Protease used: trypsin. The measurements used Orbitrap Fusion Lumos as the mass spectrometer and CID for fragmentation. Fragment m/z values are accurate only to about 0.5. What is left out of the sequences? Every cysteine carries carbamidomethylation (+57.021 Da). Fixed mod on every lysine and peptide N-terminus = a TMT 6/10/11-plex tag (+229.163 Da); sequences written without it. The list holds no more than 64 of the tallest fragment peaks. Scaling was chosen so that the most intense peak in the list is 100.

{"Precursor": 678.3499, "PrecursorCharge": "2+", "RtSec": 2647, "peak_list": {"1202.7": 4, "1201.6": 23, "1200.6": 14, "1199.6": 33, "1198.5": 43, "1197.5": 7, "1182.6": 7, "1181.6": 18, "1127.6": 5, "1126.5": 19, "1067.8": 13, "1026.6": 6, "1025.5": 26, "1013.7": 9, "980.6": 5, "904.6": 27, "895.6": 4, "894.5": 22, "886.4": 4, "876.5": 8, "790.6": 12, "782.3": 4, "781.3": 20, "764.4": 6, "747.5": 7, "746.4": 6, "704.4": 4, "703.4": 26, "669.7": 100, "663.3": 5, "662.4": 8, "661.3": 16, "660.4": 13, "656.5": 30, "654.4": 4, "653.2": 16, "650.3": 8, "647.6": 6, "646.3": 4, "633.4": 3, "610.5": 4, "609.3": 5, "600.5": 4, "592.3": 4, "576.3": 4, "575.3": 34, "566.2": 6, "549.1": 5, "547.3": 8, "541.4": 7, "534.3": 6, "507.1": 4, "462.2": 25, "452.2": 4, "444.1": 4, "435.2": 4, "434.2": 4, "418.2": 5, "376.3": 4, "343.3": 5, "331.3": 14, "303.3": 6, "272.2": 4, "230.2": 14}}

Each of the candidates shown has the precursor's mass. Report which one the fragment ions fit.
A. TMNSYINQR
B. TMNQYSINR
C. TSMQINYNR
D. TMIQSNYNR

Option D. Number of matched b and y ions: 8 for A, 8 for B, 10 for C and 14 for D.

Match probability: 99%
Ions assigned:
prec-H2O^2	669.7
b3	575.3
b6	904.6
b4	703.4
y8	1025.5
b2	462.2
y7	894.5
y6	781.3
b8	1181.6
y5	653.2
b1	331.3
b5	790.6
y7-H2O or a6	876.5
a3	547.3
b8 M+1	1182.6
y8 M+1	1026.6
y4	566.2
y6-NH3	764.4
a1	303.3
b4 M+1	704.4
b6-H2O	886.4
y3	452.2
y6 M+1	782.3
y3-NH3	435.2
b3 M+1	576.3
y2-NH3	272.2
y7 M+1	895.6